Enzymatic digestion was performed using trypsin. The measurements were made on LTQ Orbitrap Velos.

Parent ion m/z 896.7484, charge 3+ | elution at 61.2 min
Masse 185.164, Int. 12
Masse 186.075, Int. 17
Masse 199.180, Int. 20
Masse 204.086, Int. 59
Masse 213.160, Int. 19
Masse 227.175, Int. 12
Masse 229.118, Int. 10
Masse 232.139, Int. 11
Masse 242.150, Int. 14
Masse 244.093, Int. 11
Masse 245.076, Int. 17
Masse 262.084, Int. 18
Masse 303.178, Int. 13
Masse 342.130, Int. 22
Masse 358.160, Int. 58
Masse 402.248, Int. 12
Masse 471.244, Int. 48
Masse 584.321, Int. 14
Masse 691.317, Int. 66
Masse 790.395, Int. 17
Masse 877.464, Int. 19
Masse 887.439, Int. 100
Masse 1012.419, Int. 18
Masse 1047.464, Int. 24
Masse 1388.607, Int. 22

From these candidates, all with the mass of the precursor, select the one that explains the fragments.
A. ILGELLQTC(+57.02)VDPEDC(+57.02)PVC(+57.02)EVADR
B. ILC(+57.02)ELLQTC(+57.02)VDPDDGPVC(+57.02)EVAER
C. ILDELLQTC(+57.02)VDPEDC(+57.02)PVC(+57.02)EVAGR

The answer is C, ILDELLQTC(+57.02)VDPEDC(+57.02)PVC(+57.02)EVAGR.

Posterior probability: 0.99
Peak annotations: 199.180 is a2; 227.175 is b2; 229.118 is LD internal; 232.139 is y2; 242.150 is LQ internal; 245.076 is DE internal; 262.084 is TC(+57.02) internal; 303.178 is y3; 342.130 is DPE internal; 358.160 is LDE internal; 402.248 is y4; 471.244 is b4; 584.321 is b5; 691.317 is y6; 790.395 is y7; 887.439 is y8; 1047.464 is y9; 1388.607 is y12